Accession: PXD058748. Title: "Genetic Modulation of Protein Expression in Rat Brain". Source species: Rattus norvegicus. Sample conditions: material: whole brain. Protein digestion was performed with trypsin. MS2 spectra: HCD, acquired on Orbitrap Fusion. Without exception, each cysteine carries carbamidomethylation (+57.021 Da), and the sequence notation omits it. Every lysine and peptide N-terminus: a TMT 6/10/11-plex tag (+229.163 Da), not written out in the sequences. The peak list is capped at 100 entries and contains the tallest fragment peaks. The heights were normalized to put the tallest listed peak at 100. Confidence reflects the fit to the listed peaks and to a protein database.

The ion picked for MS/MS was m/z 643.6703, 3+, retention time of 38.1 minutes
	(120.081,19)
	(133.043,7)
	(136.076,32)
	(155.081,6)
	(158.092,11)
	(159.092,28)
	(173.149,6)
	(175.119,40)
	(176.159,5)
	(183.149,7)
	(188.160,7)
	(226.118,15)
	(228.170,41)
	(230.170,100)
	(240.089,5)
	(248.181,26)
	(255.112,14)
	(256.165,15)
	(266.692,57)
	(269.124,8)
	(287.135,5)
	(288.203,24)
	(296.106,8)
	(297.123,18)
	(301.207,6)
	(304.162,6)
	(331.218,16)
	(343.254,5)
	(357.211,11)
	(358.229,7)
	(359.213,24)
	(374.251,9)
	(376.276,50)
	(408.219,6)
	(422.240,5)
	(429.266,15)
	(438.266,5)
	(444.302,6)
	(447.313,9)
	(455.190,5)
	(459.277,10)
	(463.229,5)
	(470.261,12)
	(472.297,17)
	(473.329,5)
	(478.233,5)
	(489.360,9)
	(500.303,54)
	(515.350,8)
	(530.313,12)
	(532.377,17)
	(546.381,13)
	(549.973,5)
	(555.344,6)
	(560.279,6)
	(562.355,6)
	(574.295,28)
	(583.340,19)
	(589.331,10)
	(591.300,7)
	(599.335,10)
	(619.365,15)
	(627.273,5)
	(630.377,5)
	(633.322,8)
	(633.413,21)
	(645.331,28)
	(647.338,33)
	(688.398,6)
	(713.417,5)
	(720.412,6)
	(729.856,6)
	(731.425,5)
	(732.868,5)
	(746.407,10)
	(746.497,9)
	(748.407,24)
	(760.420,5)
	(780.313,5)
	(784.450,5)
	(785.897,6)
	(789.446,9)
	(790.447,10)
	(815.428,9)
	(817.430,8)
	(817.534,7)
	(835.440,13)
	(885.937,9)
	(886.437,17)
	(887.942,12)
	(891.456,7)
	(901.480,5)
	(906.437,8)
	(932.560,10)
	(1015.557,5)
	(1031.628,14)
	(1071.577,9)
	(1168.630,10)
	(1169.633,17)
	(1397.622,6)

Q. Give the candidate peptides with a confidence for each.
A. ELFESWCTDKR, 99%

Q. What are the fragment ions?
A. 175.119 y1 | 532.377 y2 | 266.692 y2^2+ | 591.300 y7^2+ | 785.897 y10^2+ | 359.213 b1 | 472.297 b2 | 619.365 b3 | 748.407 b4 | 835.440 b5 | 1397.622 b9 | 158.092 y1-NH3 | 515.350 y2-NH3 | 630.377 y3-NH3 | 731.425 y4-NH3 | 891.456 y5-NH3 | 817.430 b5-H2O | 331.218 a1 | 444.302 a2 | 720.412 a4 | 120.081 immonium F | 133.043 immonium C(cam) | 159.092 immonium W | 230.170 cleaved tag

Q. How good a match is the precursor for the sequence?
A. Calculated m/z 643.6695 implies an error of +1.2 ppm.

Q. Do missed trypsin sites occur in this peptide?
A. Missed cleavages: 1; C-terminal to K10.

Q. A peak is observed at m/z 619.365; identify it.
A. The ion b3 accounts for m/z 619.365: the first 3 residues (ELF), charge 1+.